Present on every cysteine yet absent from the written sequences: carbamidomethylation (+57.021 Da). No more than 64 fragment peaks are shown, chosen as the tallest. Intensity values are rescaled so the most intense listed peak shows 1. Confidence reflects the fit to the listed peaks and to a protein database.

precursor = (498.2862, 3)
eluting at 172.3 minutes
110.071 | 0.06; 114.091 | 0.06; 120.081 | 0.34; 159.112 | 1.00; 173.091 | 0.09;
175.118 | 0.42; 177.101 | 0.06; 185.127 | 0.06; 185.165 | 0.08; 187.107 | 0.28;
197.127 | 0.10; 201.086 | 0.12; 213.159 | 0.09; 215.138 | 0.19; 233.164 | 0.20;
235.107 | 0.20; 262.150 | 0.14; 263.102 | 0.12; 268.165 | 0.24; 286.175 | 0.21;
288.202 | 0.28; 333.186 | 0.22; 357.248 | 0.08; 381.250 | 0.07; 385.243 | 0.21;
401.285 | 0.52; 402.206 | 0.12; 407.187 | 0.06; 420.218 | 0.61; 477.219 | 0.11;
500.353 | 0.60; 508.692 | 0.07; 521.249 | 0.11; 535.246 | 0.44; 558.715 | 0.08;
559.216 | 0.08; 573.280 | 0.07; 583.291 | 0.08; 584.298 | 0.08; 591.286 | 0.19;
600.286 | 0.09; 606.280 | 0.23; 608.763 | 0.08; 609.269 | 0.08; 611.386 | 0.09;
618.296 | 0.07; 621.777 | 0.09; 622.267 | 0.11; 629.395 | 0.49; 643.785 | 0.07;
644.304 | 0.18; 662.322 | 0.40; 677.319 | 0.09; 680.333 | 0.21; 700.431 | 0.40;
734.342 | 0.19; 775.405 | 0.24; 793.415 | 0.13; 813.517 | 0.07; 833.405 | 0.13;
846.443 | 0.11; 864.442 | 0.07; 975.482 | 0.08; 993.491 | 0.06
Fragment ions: 175.118 is y1 +R; 288.202 is y2 +L; 401.285 is y3 +L; 500.353 is y4 +V; 629.395 is y5 +E; 700.431 is y6 +A; 813.517 is y7 +L; 680.333 is b6; 793.415 is b7 +L; 993.491 is b9 +AE; 611.386 is y5-18; 591.286 is b5-18; 662.322 is b6-18; 775.405 is b7-18; 846.443 is b8-18; 975.482 is b9-18; 215.138 is a2; 268.165 is internal TAL-18; 286.175 is internal TAL; 110.071 is imm H
Likeliest peptide: EIQHTALAEVLLR, 99%
Mods: none; Precursor error: -2.8 ppm; Bond coverage: 7 of 12; Precursor neutral mass: 1491.837 Da

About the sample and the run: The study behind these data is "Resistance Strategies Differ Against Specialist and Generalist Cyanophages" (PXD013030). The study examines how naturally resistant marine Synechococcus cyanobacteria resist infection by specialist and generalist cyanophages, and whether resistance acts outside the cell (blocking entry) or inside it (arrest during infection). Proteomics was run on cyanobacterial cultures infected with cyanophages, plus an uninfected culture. Conditions of this sample: organism: Synechococcus; treatment: cyanophage infection. Digestion was done with trypsin. Acquired on Q Exactive with HCD.